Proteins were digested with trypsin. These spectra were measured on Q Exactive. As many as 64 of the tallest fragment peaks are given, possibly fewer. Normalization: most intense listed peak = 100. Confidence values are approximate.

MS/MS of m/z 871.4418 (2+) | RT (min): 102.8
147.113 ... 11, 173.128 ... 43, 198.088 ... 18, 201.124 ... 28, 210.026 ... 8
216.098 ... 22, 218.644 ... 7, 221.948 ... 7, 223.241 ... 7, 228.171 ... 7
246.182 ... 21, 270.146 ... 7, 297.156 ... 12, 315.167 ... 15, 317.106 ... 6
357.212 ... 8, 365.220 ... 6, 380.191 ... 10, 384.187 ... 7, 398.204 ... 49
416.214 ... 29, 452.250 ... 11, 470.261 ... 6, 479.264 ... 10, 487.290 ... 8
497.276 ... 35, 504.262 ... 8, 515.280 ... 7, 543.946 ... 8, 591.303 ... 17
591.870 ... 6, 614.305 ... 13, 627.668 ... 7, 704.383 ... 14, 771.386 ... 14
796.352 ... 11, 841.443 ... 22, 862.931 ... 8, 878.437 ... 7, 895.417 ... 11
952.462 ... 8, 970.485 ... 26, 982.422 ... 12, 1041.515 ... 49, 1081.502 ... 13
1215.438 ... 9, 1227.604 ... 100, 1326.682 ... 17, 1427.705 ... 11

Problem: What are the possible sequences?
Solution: SLNTVWAEHLSEEVK (near certain, 99%)

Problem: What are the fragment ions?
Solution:
147.11  y1
246.18  y2
504.26  y4
591.30  y5
704.38  y6
841.44  y7
970.49  y8
1041.52  y9
1227.60  y10
614.31  y10(2+)
1326.68  y11
1427.71  y12
771.39  y13(2+)
201.12  b2
315.17  b3
416.21  b4
515.28  b5
228.17  y2-18
357.21  y3-18
297.16  b3-18
398.20  b4-18
497.28  b5-18
173.13  a2
487.29  a5
862.93  precursor-17(2+)
198.09  internal-NT-18
216.10  internal-NT
380.19  internal-EHL